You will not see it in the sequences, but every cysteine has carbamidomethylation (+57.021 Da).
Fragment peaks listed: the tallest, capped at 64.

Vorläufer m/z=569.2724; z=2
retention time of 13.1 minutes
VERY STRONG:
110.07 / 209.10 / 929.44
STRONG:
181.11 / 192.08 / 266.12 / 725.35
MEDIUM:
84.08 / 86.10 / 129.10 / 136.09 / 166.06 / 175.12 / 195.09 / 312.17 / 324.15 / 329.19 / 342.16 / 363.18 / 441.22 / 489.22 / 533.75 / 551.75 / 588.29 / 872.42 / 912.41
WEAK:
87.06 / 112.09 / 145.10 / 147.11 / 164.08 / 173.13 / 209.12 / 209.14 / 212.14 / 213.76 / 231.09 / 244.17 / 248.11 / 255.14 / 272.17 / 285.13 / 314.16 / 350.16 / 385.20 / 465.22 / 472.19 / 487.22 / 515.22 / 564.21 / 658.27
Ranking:
1. AHGFHVCGPR	very high, 99%
Elemental formula: C49H72N18O12S
Intensity explained: 71%
Cleavages seen: 9 of 9
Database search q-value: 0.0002
Source protein: Helicase (HYPDE_38983, N0BGA4)
Neutral mass: 1136.530 Da
Order not shown by the fragments: none
Fragment ions:
175.12,y1+
272.17,y2+
329.19,y3+
489.22,y4+
588.29,y5+
725.35,y6+
363.18,y6++
872.42,y7+
929.44,y8+
465.22,y8++
533.75,y9++
209.10,b2+
266.12,b3+
255.14,y2-NH3+
312.17,y3-NH3+
472.19,y4-NH3+
912.41,y8-NH3+
248.11,b3-H2O+
181.11,a2+
195.09,int(HG)
285.13,int(FH)
342.16,int(HGF)
441.22,int(GFHV)
110.07,imm H
112.09,imm R-NH3

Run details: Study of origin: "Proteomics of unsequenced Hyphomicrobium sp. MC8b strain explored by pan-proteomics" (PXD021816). The sample originates from Hyphomicrobium sp. MC8b. Enzyme: trypsin. Instrument for these spectra: Q Exactive HF.